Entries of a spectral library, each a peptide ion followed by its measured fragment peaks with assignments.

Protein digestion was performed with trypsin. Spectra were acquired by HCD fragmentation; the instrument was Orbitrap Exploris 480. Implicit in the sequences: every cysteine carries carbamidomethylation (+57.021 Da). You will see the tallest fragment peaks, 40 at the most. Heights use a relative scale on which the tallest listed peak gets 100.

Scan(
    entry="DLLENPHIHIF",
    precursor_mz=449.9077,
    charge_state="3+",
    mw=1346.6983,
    peaks=[(110.0713, 11, "immonium H"), (120.0807, 23, "immonium F"), (129.1022, 9), (130.0650, 4), (130.0863, 4), (136.0756, 6), (141.1022, 6), (147.1127, 8), (156.0766, 8), (156.1018, 6), (166.0862, 8, "y1"), (170.0601, 25), (173.1285, 8), (183.1127, 8), (197.1287, 4), (199.1806, 5), (201.1234, 100, "a2"), (215.1393, 14, "int. LE-CO"), (229.1185, 11, "b2"), (231.1131, 3), (235.1198, 5, "int. PH"), (243.1343, 12, "int. LE"), (249.1236, 4), (251.1507, 9, "int. HI"), (279.1707, 5, "y2"), (382.2156, 5, "y6^2"), (414.2136, 5), (416.2310, 6, "y3"), (421.2192, 4), (439.2709, 4), (485.2629, 5, "int. PHIH"), (560.3174, 5), (598.3454, 4, "int. PHIHI"), (658.3786, 5), (666.3716, 4, "y5"), (673.4024, 13), (710.3330, 4), (728.3470, 4), (763.4247, 9, "y6"), (841.4308, 7)]
)
Probability correct: 0.99

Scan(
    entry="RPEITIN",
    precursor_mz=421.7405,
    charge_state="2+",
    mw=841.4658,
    peaks=[(110.0712, 64), (112.0868, 11, "immonium R-NH3"), (120.0807, 100), (129.1022, 94), (130.0862, 50), (133.0431, 16), (133.0607, 79, "y1"), (136.0757, 54), (143.1178, 19), (147.1127, 80), (159.0914, 11), (171.1129, 11), (173.1284, 16), (175.1190, 54), (185.1649, 14), (186.1238, 10), (201.1235, 24), (204.1344, 10), (223.1556, 12), (246.1816, 20), (272.1719, 10), (274.1717, 17), (317.2184, 25), (364.2506, 11), (383.2030, 11, "b3"), (406.7245, 12), (416.2871, 10), (428.2611, 20), (496.2876, 13, "b4"), (547.3355, 10), (553.3072, 11), (575.3301, 16), (576.3225, 10), (579.3248, 21, "b5-H2O"), (591.3259, 12), (593.3414, 11), (597.3311, 41, "b5"), (682.4241, 45, "a6"), (689.3728, 16), (710.4188, 18, "b6")]
)
Probability correct: 0.90